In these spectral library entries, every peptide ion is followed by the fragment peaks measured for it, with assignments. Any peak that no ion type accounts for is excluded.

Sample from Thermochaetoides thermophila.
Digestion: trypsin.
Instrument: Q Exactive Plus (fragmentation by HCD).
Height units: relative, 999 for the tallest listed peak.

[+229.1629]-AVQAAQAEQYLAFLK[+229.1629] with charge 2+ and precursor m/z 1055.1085
376.275 = 999 = y1+, 230.170 = 813 = cleaved tag, 489.359 = 687 = y2+, 528.333 = 683 = b3+, 798.467 = 672 = b6+
599.370 = 608 = b4+, 636.427 = 591 = y3+, 707.465 = 527 = y4+, 400.274 = 514 = b2+, 1046.596 = 493 = prec-NH3++
301.206 = 487 = b1+, 670.407 = 453 = b5+, 869.502 = 383 = b7+, 820.548 = 367 = y5+, 998.547 = 365 = b8+
1126.604 = 353 = b9+, 983.611 = 350 = y6+, 1311.749 = 293 = y9+, 1289.667 = 281 = b10+, 1240.711 = 264 = y8+
1111.672 = 235 = y7+, 1402.749 = 210 = b11+, 1473.790 = 185 = b12+, 372.279 = 176 = a2+, 1510.841 = 170 = y11+
1439.815 = 156 = y10+, 136.075 = 149 = immonium Y, 1581.884 = 141 = y12+, 500.338 = 130 = a3+, 273.212 = 128 = a1+
How sure: confident, 99%

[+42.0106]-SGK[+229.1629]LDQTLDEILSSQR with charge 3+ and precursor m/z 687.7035
947.477 = 999 = y8+, 590.325 = 782 = y5+, 544.328 = 686 = b3+, 772.439 = 665 = b5+, 477.240 = 622 = y4+
230.169 = 582 = cleaved tag, 1060.562 = 460 = y9+, 832.450 = 455 = y7+, 657.414 = 424 = b4+, 175.118 = 384 = y1+
900.497 = 370 = b6+, 1001.539 = 368 = b7+, 501.273 = 310 = b7++, 492.268 = 304 = b7-H2O++, 983.536 = 304 = b7-H2O+
1161.608 = 278 = y10+
How sure: confident, 99%

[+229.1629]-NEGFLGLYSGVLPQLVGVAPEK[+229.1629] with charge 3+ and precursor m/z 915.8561
602.370 = 999 = y3+, 829.497 = 616 = y6+, 673.407 = 602 = y4+, 960.533 = 496 = b7+, 226.118 = 425 = internal-PQ
847.450 = 362 = b6+, 1366.718 = 321 = b11+, 339.202 = 315 = internal-LPQ, 1479.802 = 305 = b12+, 928.566 = 242 = y7+
1266.762 = 224 = y10+, 1267.647 = 199 = b10+, 376.275 = 183 = y1+, 1123.597 = 172 = b8+, 790.428 = 171 = b5+
136.075 = 163 = immonium Y, 772.476 = 139 = y5+, 677.344 = 113 = b4+, 438.270 = 99 = internal-VLPQ, 230.170 = 86 = cleaved tag
1210.627 = 73 = b9+, 1041.649 = 71 = y8+, 1338.722 = 62 = a11+, 495.291 = 57 = internal-PQLVG, 932.538 = 49 = a7+
594.360 = 48 = internal-PQLVGV, 505.316 = 40 = y2+, 198.123 = 36 = internal-PQ-CO
How sure: confident, 99%

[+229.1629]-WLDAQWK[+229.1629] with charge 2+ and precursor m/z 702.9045
230.170 = 999 = cleaved tag, 376.275 = 802 = y1+, 644.358 = 447 = b3+, 761.449 = 443 = y4+, 416.248 = 328 = b1+
989.561 = 314 = y6+, 876.474 = 261 = y5+, 562.355 = 235 = y2+, 843.458 = 223 = b5+, 715.395 = 178 = b4+
694.393 = 134 = prec-NH3++, 690.412 = 134 = y3+
How sure: confident, 99%